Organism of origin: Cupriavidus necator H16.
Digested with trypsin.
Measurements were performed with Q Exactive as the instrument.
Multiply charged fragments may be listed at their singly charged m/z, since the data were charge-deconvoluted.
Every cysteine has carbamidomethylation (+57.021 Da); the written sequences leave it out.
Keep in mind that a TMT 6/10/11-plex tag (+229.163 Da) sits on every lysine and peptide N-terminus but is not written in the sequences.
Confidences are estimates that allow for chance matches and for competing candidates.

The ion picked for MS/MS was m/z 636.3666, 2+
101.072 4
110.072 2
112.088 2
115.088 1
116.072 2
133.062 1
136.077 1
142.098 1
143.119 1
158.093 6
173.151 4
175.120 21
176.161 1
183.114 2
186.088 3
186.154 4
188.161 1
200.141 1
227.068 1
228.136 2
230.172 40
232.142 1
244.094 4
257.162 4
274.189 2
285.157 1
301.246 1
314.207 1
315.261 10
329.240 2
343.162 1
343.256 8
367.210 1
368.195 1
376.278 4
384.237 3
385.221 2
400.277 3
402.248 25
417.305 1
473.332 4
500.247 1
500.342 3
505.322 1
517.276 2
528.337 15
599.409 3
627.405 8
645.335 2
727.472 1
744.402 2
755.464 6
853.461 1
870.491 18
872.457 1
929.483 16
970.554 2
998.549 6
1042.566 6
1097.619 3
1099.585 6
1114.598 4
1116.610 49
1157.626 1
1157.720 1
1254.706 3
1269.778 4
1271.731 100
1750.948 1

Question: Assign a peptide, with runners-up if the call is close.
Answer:
- IGQVQDQVR, probability 0.99

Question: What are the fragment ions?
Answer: y1 = 175.120, y2 = 274.189, y3 = 402.248, y4 = 517.276, y5 = 645.335, y6 = 744.402, y7 = 872.457, y8 = 929.483, b1 = 343.256, b2 = 400.277, b3 = 528.337, b4 = 627.405, b5 = 755.464, b6 = 870.491, b7 = 998.549, b8 = 1097.619, y1-NH3 = 158.093, y2-NH3 = 257.162, y3-H2O = 384.237, y3-NH3 = 385.221, y4-NH3 = 500.247, b6-NH3 = 853.461, a1 = 315.261, a3 = 500.342, a4 = 599.409, a5 = 727.472, a7 = 970.554, precursor = 1271.731, GQV internal = 285.157, VQD internal = 343.162, imm. Q = 101.072, imm. R-NH3 = 112.088, cleaved tag = 230.172

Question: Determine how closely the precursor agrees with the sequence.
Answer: A theoretical m/z of 636.3671 puts the error at -0.8 ppm.

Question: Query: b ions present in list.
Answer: b1, b2, b3, b4, b5, b6, b7 and b8.

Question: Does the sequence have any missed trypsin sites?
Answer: Missed sites: 0.